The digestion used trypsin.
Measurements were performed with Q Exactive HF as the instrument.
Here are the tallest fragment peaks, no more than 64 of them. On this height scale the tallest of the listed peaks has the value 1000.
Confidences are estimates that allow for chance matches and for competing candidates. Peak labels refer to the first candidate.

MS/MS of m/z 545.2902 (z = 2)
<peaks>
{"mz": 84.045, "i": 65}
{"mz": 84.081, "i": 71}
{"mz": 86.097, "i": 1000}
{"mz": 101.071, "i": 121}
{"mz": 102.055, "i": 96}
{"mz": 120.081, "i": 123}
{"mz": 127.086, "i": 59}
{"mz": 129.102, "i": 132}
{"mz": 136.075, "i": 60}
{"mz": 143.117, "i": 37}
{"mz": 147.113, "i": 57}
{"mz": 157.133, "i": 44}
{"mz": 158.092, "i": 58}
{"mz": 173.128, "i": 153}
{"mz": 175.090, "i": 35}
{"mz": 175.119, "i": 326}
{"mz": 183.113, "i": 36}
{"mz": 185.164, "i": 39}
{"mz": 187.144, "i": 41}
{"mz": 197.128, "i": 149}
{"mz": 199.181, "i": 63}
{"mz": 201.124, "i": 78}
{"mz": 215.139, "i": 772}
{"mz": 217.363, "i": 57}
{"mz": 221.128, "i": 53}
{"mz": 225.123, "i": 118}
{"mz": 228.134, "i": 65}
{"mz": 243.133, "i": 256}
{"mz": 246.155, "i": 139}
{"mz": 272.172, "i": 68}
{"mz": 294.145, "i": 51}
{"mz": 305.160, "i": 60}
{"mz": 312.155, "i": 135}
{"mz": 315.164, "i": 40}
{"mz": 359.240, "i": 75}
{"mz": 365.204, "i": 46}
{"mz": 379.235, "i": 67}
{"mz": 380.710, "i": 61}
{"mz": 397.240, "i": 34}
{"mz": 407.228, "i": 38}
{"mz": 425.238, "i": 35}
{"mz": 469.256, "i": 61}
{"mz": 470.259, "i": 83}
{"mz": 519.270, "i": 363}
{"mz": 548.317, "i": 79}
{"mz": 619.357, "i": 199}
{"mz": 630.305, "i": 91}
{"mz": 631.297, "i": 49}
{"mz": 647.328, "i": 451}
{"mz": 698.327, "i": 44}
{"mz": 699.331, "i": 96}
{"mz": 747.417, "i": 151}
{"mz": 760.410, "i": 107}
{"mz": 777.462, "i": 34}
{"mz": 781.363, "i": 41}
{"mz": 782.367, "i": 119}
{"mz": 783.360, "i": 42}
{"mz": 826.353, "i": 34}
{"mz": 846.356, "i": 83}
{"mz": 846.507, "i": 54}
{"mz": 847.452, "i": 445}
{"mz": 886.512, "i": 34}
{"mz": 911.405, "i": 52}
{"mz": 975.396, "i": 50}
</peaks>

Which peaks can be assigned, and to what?
y(1) (175.12), y(2) (246.16), y(3) (359.24), y(4) (519.27), y(5) (647.33), y(6) (760.41), y(6)^2 (380.71), y(7) (847.45), b(2) (243.13), y(1)-NH3 (158.09), y(5)-NH3 (630.31), b(2)-H2O (225.12), b(3)-H2O (312.16), b(4)-H2O (425.24), a(1) (102.06), a(2) (215.14), int(LS-CO) (173.13), int(LS-H2O) (183.11), int(LS) (201.12), imm E-H2O (84.05), imm L/I (86.10), imm Q (101.07)

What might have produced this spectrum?
1. ELSLQC[Carbamidomethyl]IAR (almost certain)